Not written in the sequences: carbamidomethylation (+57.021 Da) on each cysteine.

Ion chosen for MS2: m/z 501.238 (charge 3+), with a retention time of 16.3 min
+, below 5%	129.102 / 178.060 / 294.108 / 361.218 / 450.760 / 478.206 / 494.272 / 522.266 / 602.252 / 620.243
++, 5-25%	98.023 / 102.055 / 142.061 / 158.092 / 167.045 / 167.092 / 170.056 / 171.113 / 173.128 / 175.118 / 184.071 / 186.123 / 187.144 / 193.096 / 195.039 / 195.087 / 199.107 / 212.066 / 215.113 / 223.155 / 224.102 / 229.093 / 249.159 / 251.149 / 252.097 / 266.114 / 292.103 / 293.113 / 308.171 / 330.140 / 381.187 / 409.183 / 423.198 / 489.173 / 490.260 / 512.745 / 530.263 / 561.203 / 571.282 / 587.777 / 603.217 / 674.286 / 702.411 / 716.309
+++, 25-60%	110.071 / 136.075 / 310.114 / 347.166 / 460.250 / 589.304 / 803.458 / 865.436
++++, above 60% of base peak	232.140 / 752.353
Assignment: NNVDGHLYELDGR
Est. probability: 99%
PTMs: none | Elemental formula: C63H96N20O23 | Backbone bonds with an ion: 9 of 12 | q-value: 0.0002 | Source protein: Ubiquitin carboxyl-terminal hydrolase isozyme L1 (UCHL1, P09936) | Observed mass: 1500.692 Da | Cleavage: one end was not made by the enzyme | Order taken from the database: G5-H6, Y8-E9
Peak labels: 175.118 -> y1 | 232.140 -> y2 | 347.166 -> y3 | 460.250 -> y4 | 752.353 -> y6 | 865.436 -> y7 | 530.263 -> y9^2+ | 587.777 -> y10^2+ | 229.093 -> b2 | 158.092 -> y1-NH3 | 215.113 -> y2-NH3 | 330.140 -> y3-NH3 | 571.282 -> y5-H2O | 212.066 -> b2-NH3 | 620.243 -> b6-NH3 | 167.092 -> GH-CO internal | 195.087 -> GH internal | 223.155 -> HL-CO internal | 251.149 -> HL internal | 293.113 -> YE internal | 308.171 -> GHL internal | 310.114 -> DGH internal | 409.183 -> VDGH internal | 423.198 -> DGHL internal | 102.055 -> imm E | 110.071 -> imm H | 136.075 -> imm Y

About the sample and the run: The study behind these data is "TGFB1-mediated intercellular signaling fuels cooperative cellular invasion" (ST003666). Sampled organism(s): Homo sapiens. Conditions of this sample: material: conditioned medium; strain: leader subpopulation. Protease used: trypsin. Data were collected with HCD fragmentation on Thermo Orbitrap Fusion Lumos Tribrid.